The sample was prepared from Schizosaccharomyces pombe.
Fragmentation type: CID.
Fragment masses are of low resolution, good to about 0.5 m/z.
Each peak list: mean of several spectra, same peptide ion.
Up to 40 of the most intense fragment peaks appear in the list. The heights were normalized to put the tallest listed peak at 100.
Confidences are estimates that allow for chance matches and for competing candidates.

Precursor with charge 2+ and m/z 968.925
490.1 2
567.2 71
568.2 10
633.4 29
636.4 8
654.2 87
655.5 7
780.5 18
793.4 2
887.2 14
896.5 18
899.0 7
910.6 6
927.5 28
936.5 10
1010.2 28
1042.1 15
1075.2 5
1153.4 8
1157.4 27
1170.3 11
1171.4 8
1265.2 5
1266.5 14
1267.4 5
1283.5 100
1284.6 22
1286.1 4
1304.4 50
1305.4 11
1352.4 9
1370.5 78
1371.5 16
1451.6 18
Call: DQELFFFNEISPGSC(+57.02)F
Confidence: very strong, 99%
Formula: C89H121N19O28S
Explained intensity: 90%
Bond coverage: 8 of 15
Stretches of unproven order: D1-L4, P12-F16
Explained peaks: 567.2 -> y_5 | 568.2 -> y_5 13C | 633.4 -> b_5 | 636.4 -> y_6-H2O | 654.2 -> y_6 | 780.5 -> b_6 | 896.5 -> y_8 | 927.5 -> b_7 | 1010.2 -> y_9 | 1153.4 -> b_9-NH3 | 1157.4 -> y_10 | 1170.3 -> b_9 | 1171.4 -> b_9 13C | 1266.5 -> b_10-NH3 | 1267.4 -> b_10-NH3 13C | 1283.5 -> b_10 | 1284.6 -> b_10 13C | 1304.4 -> y_11 | 1305.4 -> y_11 13C | 1352.4 -> b_11-H2O | 1370.5 -> b_11 | 1371.5 -> b_11 13C | 1451.6 -> y_12